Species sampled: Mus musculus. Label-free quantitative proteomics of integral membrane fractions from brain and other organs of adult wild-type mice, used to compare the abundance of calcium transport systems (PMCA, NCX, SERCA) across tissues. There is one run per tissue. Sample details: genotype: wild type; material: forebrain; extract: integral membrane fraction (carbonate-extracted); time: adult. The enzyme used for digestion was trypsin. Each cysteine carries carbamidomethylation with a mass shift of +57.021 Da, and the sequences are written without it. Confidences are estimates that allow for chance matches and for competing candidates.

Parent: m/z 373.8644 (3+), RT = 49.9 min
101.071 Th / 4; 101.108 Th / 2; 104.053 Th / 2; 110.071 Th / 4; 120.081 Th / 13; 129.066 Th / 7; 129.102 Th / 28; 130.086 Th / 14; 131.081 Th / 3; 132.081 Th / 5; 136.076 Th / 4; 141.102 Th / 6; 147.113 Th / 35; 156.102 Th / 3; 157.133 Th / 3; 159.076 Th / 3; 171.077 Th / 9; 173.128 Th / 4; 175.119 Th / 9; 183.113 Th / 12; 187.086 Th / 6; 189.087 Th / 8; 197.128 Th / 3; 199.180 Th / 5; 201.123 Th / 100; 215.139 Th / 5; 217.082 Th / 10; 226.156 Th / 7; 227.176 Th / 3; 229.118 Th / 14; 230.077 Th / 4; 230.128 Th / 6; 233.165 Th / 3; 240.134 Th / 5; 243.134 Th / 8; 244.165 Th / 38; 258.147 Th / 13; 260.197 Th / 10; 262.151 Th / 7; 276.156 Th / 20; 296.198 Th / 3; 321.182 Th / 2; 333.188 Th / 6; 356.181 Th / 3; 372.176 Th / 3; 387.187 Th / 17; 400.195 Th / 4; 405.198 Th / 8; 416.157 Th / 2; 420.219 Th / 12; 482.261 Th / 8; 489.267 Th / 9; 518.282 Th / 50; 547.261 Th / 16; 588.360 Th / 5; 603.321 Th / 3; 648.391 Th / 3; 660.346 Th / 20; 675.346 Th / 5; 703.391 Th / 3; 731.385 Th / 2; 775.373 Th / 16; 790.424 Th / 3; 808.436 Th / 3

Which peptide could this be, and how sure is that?
TDLFQRDPK, probability 98%

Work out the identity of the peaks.
101.071 is imm. Q | 101.108 is imm. K | 120.081 is imm. F | 129.102 is y1-H2O | 130.086 is y1-NH3 | 147.113 is y1 | 189.087 is a2 | 217.082 is b2 | 226.156 is y2-H2O | 244.165 is y2 | 400.195 is internal-QRD | 547.261 is internal-FQRD | 790.424 is y6

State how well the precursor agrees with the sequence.
Calculated m/z: 373.8646; error: -0.6 ppm.

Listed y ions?
y1, y2 and y6.

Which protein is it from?
GPI-anchor transamidase (Pigk, Q9CXY9), residues 288 to 296.